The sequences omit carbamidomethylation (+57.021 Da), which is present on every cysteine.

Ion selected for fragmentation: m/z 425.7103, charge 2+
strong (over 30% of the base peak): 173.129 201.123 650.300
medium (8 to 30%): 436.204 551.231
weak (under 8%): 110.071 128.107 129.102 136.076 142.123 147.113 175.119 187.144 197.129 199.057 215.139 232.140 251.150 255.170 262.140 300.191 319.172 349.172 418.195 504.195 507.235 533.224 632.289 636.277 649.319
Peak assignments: 129.102: y1-H2O | 147.113: y1 | 173.129: a2 | 201.123: b2 | 262.140: y2 | 300.191: b3 | 349.172: y3 | 418.195: y4-H2O | 436.204: y4 | 533.224: y5-H2O | 551.231: y5 | 632.289: y6-H2O | 650.300: y6
ID: SLVN[Deamidated]SSDK
ID confidence: 0.99
Elemental formula: C34H59N9O16
Calculated mass: 849.4080 Da
Explained intensity: 88%
Bonds covered: 6 of 7
Protein match: CMP-N-acetylneuraminate-poly-alpha-2,8-sialyltransferase (ST8SIA4, Q92187)
Protein's organism: Homo sapiens
Order not fixed by the main ion series: S1-L2

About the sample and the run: The sample comes from Homo sapiens. Proteolysis: trypsin. Fragmentation: HCD.